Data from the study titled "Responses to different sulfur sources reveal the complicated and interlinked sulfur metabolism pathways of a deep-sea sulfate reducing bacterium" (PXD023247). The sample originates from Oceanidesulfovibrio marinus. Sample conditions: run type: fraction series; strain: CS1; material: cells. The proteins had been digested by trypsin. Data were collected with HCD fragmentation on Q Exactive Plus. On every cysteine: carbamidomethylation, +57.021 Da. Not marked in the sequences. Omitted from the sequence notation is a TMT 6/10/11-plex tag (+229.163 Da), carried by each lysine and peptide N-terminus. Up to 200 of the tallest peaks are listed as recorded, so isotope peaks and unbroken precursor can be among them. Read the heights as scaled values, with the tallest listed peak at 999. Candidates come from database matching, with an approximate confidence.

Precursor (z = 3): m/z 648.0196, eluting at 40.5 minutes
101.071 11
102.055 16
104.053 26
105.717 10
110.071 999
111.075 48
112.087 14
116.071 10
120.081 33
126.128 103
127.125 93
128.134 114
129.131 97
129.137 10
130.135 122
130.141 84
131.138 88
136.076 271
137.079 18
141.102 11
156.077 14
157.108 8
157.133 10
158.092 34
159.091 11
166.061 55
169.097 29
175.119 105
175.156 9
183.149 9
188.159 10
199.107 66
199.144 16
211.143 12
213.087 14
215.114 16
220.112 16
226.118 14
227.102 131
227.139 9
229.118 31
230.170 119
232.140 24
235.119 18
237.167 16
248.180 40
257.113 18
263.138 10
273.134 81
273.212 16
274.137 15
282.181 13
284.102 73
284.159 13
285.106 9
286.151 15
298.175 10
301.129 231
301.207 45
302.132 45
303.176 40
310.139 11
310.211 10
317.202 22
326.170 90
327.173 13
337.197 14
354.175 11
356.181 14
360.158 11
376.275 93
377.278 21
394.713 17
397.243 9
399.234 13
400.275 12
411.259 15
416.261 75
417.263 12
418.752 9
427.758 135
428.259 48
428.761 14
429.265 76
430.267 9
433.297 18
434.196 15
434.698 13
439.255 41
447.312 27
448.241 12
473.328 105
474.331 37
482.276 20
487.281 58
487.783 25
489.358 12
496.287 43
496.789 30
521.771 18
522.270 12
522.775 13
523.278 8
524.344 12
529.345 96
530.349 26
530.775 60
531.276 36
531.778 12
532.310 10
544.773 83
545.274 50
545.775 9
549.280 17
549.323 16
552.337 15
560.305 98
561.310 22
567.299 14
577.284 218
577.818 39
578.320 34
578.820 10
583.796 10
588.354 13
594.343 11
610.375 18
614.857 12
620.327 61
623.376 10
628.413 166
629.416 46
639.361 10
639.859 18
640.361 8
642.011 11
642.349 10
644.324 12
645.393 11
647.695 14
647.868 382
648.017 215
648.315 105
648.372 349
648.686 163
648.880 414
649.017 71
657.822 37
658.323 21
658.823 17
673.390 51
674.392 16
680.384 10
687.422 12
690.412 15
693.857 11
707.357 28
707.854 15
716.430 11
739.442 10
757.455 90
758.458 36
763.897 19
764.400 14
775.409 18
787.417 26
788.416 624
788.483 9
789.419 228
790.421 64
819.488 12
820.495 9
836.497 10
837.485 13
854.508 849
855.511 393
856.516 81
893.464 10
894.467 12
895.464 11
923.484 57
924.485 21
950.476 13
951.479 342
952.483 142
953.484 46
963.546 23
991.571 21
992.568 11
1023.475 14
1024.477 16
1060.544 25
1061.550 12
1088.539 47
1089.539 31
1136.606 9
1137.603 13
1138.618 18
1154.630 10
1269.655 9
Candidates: {"AQMLDYHPEVILAGR": "99%"}
Chemical formula: C84[13C]4H141N22[15N]O24S; Explained intensity: 71%; Backbone bonds with an ion: 14 of 14; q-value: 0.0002; Source protein: Nucleotide sugar dehydrogenase (DQK91_13895, A0A6P1ZHS2); Position in protein: 278-292; Taxon: Oceanidesulfovibrio marinus; Stretches of unproven order: none
Peak annotations:
m/z 101.071: immonium Q
m/z 102.055: immonium E
m/z 104.053: immonium M
m/z 110.071: immonium H
m/z 111.075: immonium H 13C
m/z 112.087: immonium R-NH3
m/z 126.128: reporter
m/z 127.125: reporter
m/z 128.134: reporter
m/z 129.131: reporter
m/z 129.137: reporter
m/z 130.135: reporter
m/z 130.141: reporter
m/z 131.138: reporter
m/z 136.076: immonium Y
m/z 137.079: immonium Y 13C
m/z 157.108: y1-H2O+
m/z 158.092: y1-NH3+
m/z 175.119: y1+
m/z 199.107: int. PE-CO
m/z 215.114: y2-NH3+
m/z 227.102: int. PE
m/z 229.118: int. LD
m/z 230.170: whole tag
m/z 232.140: y2+
m/z 235.119: int. HP
m/z 273.134: int. YH-CO
m/z 273.212: a1+
m/z 274.137: int. YH-CO 13C
m/z 286.151: y3-NH3+
m/z 301.129: int. YH
m/z 301.207: b1+
m/z 302.132: int. YH 13C
m/z 303.176: y3+
m/z 326.170: int. PEV
m/z 327.173: int. PEV 13C
m/z 360.158: int. MLD
m/z 399.234: y4-NH3+
m/z 411.259: b2-H2O+
m/z 416.261: y4+
m/z 417.263: y4+ 13C
m/z 418.752: y8-H2O++
m/z 427.758: y8++
m/z 428.259: y8++ 13C
m/z 428.761: y8++ 13C2
m/z 429.265: b2+
m/z 430.267: b2+ 13C
m/z 439.255: int. PEVI
m/z 487.281: y9-H2O++
m/z 487.783: y9-H2O++ 13C
m/z 496.287: y9++
m/z 496.789: y9++ 13C
m/z 529.345: y5+
m/z 530.349: y5+ 13C
m/z 532.310: a3+
m/z 544.773: b7++
m/z 545.274: b7++ 13C
m/z 545.775: b7++ 13C2
m/z 552.337: int. PEVIL
m/z 560.305: b3+
m/z 561.310: b3+ 13C
m/z 577.818: y10++
m/z 578.320: y10++ 13C
m/z 578.820: y10++ 13C2
m/z 623.376: int. PEVILA
m/z 628.413: y6+
m/z 629.416: y6+ 13C
m/z 642.011: prec-H2O+++
m/z 642.349: prec-H2O+++ 13C
m/z 645.393: a4+
m/z 648.017: prec+++
m/z 657.822: b9++
m/z 658.323: b9++ 13C
m/z 658.823: b9++ 13C2
m/z 673.390: b4+
m/z 674.392: b4+ 13C
m/z 707.357: b10++
m/z 707.854: b10++ 13C
m/z 739.442: y7-H2O+
m/z 757.455: y7+
m/z 758.458: y7+ 13C
m/z 763.897: b11++
m/z 764.400: b11++ 13C
m/z 788.416: b5+
m/z 789.419: b5+ 13C
m/z 790.421: b5+ 13C2
m/z 836.497: y8-H2O+
m/z 837.485: y8-NH3+
m/z 854.508: y8+
m/z 855.511: y8+ 13C
m/z 856.516: y8+ 13C2
m/z 923.484: a6+
m/z 924.485: a6+ 13C
m/z 951.479: b6+
m/z 952.483: b6+ 13C
m/z 953.484: b6+ 13C2
m/z 991.571: y9+
m/z 992.568: y9+ 13C
m/z 1060.544: a7+
m/z 1061.550: a7+ 13C
m/z 1088.539: b7+
m/z 1089.539: b7+ 13C
m/z 1137.603: y10-NH3+
m/z 1154.630: y10+
m/z 1269.655: y11+